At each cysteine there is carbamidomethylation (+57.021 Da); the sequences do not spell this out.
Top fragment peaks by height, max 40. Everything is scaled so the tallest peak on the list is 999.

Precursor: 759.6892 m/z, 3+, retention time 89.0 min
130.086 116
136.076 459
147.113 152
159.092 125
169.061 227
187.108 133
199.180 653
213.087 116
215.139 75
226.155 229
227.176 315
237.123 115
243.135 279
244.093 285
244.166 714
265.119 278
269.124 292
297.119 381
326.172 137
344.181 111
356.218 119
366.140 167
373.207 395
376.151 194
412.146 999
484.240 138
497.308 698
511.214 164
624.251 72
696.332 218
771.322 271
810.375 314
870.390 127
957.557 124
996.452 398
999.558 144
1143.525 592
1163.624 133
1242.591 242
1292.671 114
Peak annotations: b5-H2O at 412.146; y9 at 1143.525; imm. Y at 136.076; y8 at 996.452; y3 at 373.207; b4-H2O at 297.119; y7 at 810.375; b3 at 244.093; internal IE at 243.135; internal TY at 265.119; y10 at 1242.591; b2-H2O at 169.061; y6 at 696.332; b6-H2O at 511.214; y1 at 147.113; y4-H2O at 484.240; internal IET-H2O at 326.172; y3^2 at 187.108; imm. W at 159.092; y1-NH3 at 130.086; internal TY-CO at 237.123; internal IET at 344.181; internal IE-CO at 215.139
Proposed sequence: EGGADVIETYVFWNGHEPEK (prob. 90%)
Modified residues: none | Precursor error: +3.2 ppm | Explained intensity: 59% | Species: Cajanus cajan

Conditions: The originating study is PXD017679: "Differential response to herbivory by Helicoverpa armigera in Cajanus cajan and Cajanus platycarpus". Sample origin: Cajanus cajan. The sample: material: leaf. For digestion, trypsin was used. Instrument for these spectra: Q Exactive HF.